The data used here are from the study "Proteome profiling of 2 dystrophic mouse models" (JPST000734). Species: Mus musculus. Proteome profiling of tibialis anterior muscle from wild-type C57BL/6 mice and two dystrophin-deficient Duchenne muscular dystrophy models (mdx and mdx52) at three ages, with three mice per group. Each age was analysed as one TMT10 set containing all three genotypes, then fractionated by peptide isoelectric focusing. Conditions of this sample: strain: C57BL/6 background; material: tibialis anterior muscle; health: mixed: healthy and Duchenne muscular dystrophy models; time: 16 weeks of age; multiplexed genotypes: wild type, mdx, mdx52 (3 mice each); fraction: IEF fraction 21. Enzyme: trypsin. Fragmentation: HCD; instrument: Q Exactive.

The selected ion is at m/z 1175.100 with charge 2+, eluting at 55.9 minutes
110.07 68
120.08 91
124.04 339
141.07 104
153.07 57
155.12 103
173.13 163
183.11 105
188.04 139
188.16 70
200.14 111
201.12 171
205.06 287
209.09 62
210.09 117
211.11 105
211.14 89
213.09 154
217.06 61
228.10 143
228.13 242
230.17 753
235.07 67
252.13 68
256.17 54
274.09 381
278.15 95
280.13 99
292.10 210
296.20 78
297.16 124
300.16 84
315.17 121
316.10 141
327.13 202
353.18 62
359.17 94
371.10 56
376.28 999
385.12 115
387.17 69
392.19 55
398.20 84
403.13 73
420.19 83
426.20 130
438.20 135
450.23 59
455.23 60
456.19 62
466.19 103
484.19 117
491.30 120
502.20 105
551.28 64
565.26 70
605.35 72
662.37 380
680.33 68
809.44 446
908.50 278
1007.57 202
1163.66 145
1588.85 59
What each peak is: {"376.28": "y1+ +K(+229.16)", "491.30": "y2+ +D", "605.35": "y3+ +N", "662.37": "y4+ +G", "809.44": "y5+ +F", "908.50": "y6+ +V", "1007.57": "y7+ +V", "1163.66": "y9+ +GV", "1588.85": "y13+", "205.06": "b2+ +GM(+15.99)", "292.10": "b3+ +S", "141.07": "b2-CH4SO+", "228.10": "b3-CH4SO+", "274.09": "b3-H2O+", "387.17": "b4-H2O+", "455.23": "b5-CH4SO+", "502.20": "b5-NH3+", "256.17": "internal VGV", "297.16": "internal SLN-H2O", "315.17": "internal SLN", "327.13": "internal PDN", "426.20": "internal PDNV", "120.08": "immonium F", "230.17": "tag ion"}
Potential peptides:
* GM(+15.99)SLNLEPDNVGVVVFGNDK(+229.16) (confidence 99%)
Modified residues: oxidation on M2 and a TMT 6/10/11-plex tag on K20 | Theoretical neutral mass: 2348.1885 Da | Matched intensity: 58% | Bonds covered: 11 of 19 | Precursor neutral mass: 2348.185 Da | Order not fixed by the main ion series: G1-M2, L4-E7, P8-V11, G12-V13